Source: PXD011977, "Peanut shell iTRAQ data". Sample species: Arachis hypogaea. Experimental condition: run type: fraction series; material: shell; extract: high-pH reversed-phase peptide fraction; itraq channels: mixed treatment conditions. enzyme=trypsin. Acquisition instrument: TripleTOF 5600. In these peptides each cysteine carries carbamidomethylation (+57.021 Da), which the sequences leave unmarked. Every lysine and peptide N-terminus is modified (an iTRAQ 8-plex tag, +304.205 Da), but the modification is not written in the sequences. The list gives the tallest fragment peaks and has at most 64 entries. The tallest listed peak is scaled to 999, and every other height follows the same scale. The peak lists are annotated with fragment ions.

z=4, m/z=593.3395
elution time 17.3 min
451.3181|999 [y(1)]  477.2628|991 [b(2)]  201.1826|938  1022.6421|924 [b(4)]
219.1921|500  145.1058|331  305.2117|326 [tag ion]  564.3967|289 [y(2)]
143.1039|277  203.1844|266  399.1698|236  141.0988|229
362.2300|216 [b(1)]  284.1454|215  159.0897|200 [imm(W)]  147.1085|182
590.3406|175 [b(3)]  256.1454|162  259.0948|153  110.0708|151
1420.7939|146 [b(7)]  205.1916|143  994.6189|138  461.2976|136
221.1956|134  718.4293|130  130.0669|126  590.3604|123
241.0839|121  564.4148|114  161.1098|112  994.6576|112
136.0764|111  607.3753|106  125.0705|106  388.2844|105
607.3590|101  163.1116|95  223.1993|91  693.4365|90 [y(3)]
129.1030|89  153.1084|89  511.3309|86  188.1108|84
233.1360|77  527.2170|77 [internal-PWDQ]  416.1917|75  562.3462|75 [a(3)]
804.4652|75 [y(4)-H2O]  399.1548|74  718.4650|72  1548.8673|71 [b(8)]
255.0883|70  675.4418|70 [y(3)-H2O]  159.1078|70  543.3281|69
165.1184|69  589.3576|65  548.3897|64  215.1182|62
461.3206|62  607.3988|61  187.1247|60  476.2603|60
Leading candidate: GDIKPWDQEELK (very high, 99%)
Calculated mass: 2369.3359 Da; Mass error: -2.9 ppm; Bond coverage: 9 of 11; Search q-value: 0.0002; Organism: Arachis hypogaea; Observed mass: 2369.329 Da; Order taken from the database: P5-D7